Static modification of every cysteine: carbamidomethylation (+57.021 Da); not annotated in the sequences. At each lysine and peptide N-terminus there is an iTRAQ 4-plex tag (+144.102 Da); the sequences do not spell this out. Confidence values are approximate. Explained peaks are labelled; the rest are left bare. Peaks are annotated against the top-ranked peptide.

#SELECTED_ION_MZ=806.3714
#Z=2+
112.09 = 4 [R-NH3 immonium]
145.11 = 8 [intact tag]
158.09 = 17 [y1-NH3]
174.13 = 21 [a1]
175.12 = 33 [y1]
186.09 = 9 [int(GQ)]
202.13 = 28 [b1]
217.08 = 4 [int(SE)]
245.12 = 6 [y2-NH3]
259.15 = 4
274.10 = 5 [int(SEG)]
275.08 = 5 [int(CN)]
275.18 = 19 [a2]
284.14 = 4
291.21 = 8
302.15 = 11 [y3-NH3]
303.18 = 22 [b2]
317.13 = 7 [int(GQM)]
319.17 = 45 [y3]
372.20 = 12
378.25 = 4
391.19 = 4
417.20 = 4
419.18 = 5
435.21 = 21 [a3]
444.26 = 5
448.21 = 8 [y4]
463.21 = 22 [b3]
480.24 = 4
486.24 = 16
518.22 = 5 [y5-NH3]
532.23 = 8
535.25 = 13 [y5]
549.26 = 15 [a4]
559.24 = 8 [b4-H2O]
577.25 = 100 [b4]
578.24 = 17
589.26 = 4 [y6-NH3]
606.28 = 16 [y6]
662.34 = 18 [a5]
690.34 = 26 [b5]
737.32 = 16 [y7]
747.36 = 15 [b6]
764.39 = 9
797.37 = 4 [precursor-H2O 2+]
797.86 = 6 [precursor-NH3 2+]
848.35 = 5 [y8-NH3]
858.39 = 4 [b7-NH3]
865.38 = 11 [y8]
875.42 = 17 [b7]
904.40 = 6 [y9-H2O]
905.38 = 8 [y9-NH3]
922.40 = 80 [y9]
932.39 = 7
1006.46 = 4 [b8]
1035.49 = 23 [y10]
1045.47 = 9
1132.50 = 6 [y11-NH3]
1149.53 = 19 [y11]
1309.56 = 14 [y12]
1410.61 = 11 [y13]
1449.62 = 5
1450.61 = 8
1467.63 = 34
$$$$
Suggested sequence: GTCNIGQMASEGSR [99%]
Modifications: only the fixed ones
Precursor mass error: +1.2 ppm
Explained intensity: 82%
Backbone bonds with an ion: 12 of 13
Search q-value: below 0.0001
Order not fixed by the main ion series: G12-S13

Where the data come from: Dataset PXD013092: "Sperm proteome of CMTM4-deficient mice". The biological source of the sample is Mus musculus. Experimental condition: material: sperm; itraq mix: Cmtm4 knockout and wild type. Proteins were digested with trypsin. Which instrument? Q Exactive.